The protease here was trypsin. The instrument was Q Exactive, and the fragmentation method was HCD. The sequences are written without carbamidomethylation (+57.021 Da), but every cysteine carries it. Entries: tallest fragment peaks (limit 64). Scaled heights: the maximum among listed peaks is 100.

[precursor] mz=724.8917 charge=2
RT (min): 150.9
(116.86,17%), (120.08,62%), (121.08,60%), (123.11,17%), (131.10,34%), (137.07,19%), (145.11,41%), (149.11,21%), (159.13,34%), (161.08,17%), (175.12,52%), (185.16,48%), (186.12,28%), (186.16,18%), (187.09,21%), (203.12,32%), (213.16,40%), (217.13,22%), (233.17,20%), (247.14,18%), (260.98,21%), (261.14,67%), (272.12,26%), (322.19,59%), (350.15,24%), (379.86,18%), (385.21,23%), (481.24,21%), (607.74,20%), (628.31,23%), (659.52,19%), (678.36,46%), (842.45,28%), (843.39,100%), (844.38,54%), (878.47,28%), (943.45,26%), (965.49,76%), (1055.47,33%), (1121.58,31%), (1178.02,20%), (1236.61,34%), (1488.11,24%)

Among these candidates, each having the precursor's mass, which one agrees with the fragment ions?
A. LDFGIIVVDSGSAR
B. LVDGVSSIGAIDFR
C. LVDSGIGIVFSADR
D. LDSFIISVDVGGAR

B fits best.

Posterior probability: 99%
Identified fragments: 120.08 [imm F]; 175.12 [y1]; 185.16 [a2]; 213.16 [b2]; 272.12 [internal-VDG]; 322.19 [y2]; 385.21 [b4]; 678.36 [y6]; 878.47 [y8]; 965.49 [y9]; 1121.58 [y11]; 1236.61 [y12]